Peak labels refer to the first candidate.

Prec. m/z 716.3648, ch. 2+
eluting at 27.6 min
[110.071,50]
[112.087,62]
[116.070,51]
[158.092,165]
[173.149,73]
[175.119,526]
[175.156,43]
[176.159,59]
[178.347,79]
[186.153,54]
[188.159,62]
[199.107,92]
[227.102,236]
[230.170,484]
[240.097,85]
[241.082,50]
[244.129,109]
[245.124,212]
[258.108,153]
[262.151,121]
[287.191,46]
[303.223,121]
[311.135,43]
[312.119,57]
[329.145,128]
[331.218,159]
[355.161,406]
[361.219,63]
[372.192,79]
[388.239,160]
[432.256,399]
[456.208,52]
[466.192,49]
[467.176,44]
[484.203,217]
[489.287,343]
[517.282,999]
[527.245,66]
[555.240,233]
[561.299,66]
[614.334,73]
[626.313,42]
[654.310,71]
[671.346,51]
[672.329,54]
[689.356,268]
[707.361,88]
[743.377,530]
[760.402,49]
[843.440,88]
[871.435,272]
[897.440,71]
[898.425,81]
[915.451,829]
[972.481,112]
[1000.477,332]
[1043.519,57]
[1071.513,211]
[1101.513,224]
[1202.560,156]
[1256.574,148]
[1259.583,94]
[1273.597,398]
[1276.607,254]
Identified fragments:
175.119	y1 +R
262.151	y2 +S
361.219	y3 +V
432.256	y4 +A
561.299	y5 +E
689.356	y6 +Q
915.451	y8 +PE
1101.513	y10 +GE
331.218	b1 +[TMT6plex]-T
388.239	b2 +G
517.282	b3 +E
614.334	b4 +P
743.377	b5 +E
871.435	b6 +Q
1000.477	b7 +E
1071.513	b8 +A
158.092	y1-NH3
245.124	y2-NH3
671.346	y6-H2O
672.329	y6-NH3
897.440	y8-H2O
898.425	y8-NH3
303.223	a1
489.287	a3
843.440	a6
972.481	a7
1043.519	a8
707.361	prec-H2O²⁺
199.107	internal-EP-CO
227.102	internal-EP
240.097	internal-EQ-H2O
258.108	internal-EQ
311.135	internal-QEA-H2O
329.145	internal-QEA
355.161	internal-PEQ
484.203	internal-EPEQ
555.240	internal-PEQEA
654.310	internal-PEQEAV
112.087	imm(R-NH3)
230.170	cleaved tag
Likeliest peptide: [TMT6plex]-TGEPEQEAVSR
Reliability: 99%
Elemental formula: C56[13C]4H99N16[15N]O23; Precursor error: -3.8 ppm; Matched intensity: 80%; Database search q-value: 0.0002; Protein match: Drebrin-like protein (Dbnl, Q62418); Location: 240-250; Order taken from the database: none

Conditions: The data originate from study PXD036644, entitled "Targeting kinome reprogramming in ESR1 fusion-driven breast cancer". Species in the dataset: Homo sapiens and Mus musculus. Recorded for this sample: material: patient-derived xenograft tumor; clinical group: ER-positive breast cancer; fraction: 04. The protease used was trypsin. Which instrument and fragmentation? LTQ Orbitrap and HCD.